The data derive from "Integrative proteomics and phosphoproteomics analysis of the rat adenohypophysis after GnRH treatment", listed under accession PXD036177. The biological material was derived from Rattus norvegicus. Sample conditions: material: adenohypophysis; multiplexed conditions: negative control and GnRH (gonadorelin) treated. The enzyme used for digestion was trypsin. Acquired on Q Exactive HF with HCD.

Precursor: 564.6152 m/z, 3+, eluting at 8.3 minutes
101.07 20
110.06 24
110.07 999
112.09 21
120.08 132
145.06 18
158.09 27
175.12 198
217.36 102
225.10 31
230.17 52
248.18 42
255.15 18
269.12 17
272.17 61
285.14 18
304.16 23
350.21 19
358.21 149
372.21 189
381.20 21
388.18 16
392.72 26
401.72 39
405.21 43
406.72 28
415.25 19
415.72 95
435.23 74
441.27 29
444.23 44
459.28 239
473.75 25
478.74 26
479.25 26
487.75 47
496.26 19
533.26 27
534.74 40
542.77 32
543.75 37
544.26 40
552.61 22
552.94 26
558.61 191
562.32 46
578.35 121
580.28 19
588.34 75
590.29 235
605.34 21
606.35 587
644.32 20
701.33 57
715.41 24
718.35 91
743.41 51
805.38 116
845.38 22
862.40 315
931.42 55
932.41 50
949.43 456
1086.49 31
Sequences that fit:
  [TMT6plex]-QTFHSGSQGQTER: confident, 99%
Molecular formula: C67[13C]4H111N22[15N]O25
Monoisotopic mass: 1690.8226 Da
Precursor mass error: +0.7 ppm
Share of listed intensity explained: 86%
Backbone bonds with an ion: 11 of 12
From protein: Sialate O-acetylesterase (Siae, A0A0A0MY22)
Protein positions: 329-341
Observed mass: 1690.824 Da
Residues whose order the peaks leave open: Q1-T2
Ions assigned: 101.07 -> imm Q, 110.07 -> imm H, 112.09 -> imm R-NH3, 120.08 -> imm F, 145.06 -> int. SG, 158.09 -> y1-NH3, 175.12 -> y1, 225.10 -> int. HS, 230.17 -> cleaved tag, 285.14 -> int. FH, 304.16 -> y2, 372.21 -> b4++, 388.18 -> y3-NH3, 405.21 -> y3, 406.72 -> b5-H2O++, 415.72 -> b5++, 435.23 -> b6-H2O++, 441.27 -> b2-H2O, 444.23 -> b6++, 459.28 -> b2, 478.74 -> b7-H2O++, 479.25 -> b7-H2O++ isotope, 487.75 -> b7++, 533.26 -> y4, 534.74 -> y10-H2O++, 542.77 -> b8-H2O++, 543.75 -> y10++, 558.61 -> precursor-H2O+++, 578.35 -> a3, 580.28 -> b9++, 588.34 -> b3-H2O, 590.29 -> y5, 606.35 -> b3, 644.32 -> b10++, 715.41 -> a4, 718.35 -> y6, 743.41 -> b4, 805.38 -> y7, 845.38 -> y8-NH3, 862.40 -> y8, 931.42 -> y9-H2O, 932.41 -> y9-NH3, 949.43 -> y9, 1086.49 -> y10